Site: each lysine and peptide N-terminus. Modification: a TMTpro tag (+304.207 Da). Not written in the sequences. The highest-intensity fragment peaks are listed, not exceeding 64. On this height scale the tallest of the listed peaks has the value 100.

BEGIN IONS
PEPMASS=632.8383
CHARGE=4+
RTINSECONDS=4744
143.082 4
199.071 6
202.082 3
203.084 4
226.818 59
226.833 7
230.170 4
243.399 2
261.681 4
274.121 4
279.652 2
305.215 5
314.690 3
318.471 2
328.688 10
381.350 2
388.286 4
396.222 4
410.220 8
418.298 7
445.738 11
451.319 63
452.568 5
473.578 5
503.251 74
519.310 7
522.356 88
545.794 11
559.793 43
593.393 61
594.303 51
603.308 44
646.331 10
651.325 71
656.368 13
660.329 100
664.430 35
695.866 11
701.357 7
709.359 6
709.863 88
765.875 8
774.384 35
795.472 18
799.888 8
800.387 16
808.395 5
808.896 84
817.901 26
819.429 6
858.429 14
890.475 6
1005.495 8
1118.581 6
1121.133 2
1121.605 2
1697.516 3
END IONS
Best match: VDHYADLSNVESVMAAAK
Certainty: almost certain
Modified residues: only the fixed ones
Mass error: +0.1 ppm
Backbone bonds with an ion: 16 of 17
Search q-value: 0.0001
Observed mass: 2527.324 Da
Order not shown by the fragments: V1-D2
Labelled peaks:
internal-AA 143.082
internal-SN 202.082
internal-MA 203.084
y(2)^2 261.681
internal-MAA 274.121
cleaved tag 305.215
b(3)^2 328.688
b(4)^2 410.220
b(5)^2 445.738
y(1) 451.319
b(6)^2 503.251
b(2) 519.310
y(2) 522.356
b(7)^2 559.793
y(3) 593.393
b(8)-18^2 594.303
b(8)^2 603.308
b(9)-18^2 651.325
b(3) 656.368
b(9)^2 660.329
y(4) 664.430
b(10)-17^2 701.357
b(10)^2 709.863
b(11)-17^2 765.875
b(11)^2 774.384
y(5) 795.472
b(12)-18^2 808.896
b(12)^2 817.901
b(4) 819.429
b(13)-18^2 858.429
b(5) 890.475
b(6) 1005.495
b(7) 1118.581

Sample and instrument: Enzyme: trypsin. The instrument was Orbitrap Fusion Lumos.